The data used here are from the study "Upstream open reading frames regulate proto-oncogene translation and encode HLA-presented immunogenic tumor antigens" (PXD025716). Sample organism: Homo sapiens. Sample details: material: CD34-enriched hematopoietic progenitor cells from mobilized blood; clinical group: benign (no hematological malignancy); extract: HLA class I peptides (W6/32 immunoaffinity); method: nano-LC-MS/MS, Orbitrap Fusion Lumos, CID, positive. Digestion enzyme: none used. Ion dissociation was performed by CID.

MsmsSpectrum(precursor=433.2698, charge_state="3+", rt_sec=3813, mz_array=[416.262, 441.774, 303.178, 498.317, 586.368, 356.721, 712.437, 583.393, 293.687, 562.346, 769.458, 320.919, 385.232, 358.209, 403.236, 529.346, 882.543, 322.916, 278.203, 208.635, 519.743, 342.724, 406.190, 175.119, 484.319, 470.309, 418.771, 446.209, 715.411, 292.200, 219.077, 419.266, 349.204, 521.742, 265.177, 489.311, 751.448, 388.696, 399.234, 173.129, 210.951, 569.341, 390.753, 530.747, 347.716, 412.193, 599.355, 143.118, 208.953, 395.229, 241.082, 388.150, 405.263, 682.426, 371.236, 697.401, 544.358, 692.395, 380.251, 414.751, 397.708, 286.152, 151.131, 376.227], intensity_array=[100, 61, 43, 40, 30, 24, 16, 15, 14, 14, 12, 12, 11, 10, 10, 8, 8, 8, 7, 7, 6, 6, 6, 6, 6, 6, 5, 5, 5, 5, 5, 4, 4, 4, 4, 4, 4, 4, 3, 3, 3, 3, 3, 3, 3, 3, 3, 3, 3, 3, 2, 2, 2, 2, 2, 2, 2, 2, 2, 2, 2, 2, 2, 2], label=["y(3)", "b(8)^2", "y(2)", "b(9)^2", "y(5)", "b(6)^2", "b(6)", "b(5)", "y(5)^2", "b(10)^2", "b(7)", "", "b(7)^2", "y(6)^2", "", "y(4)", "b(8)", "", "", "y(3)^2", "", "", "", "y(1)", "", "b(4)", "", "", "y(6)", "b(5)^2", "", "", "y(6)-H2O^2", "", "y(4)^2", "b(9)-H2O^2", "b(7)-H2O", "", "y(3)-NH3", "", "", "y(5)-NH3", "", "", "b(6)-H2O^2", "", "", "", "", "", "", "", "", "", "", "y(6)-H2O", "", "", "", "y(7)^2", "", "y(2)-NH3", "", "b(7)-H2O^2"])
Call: LRSLLEGLLQR
ID confidence: near certain
Monoisotopic mass: 1296.7878 Da
Share of listed intensity explained: 77%
Bond coverage: 7 of 10
Protein's organism: Homo sapiens
Neutral mass: 1296.788 Da
Order not shown by the fragments: L1-L4